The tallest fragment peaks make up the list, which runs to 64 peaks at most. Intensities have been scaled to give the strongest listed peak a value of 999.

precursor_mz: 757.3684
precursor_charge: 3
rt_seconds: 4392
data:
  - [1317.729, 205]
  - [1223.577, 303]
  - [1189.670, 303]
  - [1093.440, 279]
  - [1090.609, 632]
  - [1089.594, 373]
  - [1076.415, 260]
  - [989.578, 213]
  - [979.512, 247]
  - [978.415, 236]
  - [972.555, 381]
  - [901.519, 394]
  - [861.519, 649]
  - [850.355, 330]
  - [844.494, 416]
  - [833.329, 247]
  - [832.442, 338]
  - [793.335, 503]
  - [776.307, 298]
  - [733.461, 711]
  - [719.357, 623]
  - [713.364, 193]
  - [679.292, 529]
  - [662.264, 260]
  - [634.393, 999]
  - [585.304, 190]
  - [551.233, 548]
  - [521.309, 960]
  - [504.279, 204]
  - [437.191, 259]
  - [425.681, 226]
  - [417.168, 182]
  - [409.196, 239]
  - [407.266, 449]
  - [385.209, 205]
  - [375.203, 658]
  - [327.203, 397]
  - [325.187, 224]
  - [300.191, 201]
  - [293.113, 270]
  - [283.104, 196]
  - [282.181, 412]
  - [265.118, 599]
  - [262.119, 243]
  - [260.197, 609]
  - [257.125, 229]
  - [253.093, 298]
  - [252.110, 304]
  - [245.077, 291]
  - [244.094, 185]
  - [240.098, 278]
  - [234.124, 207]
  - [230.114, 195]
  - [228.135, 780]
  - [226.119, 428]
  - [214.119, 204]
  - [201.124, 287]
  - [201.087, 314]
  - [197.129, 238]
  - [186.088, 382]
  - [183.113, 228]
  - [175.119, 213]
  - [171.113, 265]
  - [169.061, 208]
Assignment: ANNHNQNGQDSTQQVINFLK [99%]
Formula: C94H148N32O34; Mass error: -0.1 ppm; Intensity explained: 61%; Bond coverage: 15 of 19; Order not shown by the fragments: A1-N2, N3-H4, S11-T12, L19-K20
Fragment ions: [(169.061, "b2-NH3"), (186.088, "b2"), (228.135, "internal QV"), (230.114, "internal TQ"), (234.124, "internal NF-CO"), (244.094, "internal QD"), (252.110, "internal NH"), (257.125, "internal QQ"), (260.197, "y2"), (262.119, "internal NF"), (283.104, "b3-NH3"), (327.203, "internal VIN"), (375.203, "internal INF"), (407.266, "y3"), (409.196, "a4"), (417.168, "b8-NH3++"), (425.681, "b8++"), (437.191, "b4"), (504.279, "y4-NH3"), (521.309, "y4"), (551.233, "b5"), (634.393, "y5"), (662.264, "b6-NH3"), (679.292, "b6"), (733.461, "y6"), (776.307, "b7-NH3"), (793.335, "b7"), (833.329, "b8-NH3"), (844.494, "y7-NH3"), (850.355, "b8"), (861.519, "y7"), (972.555, "y8-NH3"), (978.415, "b9"), (989.578, "y8"), (1076.415, "b10-NH3"), (1093.440, "b10")]

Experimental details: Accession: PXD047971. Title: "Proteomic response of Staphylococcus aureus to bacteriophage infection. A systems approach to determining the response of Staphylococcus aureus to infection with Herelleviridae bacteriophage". Material from Staphylococcus aureus was analysed. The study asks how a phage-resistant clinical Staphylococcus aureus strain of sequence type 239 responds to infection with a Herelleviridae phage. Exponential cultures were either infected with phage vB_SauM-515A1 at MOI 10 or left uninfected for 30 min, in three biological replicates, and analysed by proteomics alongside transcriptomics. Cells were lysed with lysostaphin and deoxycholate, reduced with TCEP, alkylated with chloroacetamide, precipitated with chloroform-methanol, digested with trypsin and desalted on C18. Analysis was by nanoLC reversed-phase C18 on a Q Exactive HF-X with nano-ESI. Recorded for this sample: strain: SA191REV (sequence type 239); material: cells; medium: LB. For digestion, trypsin was used.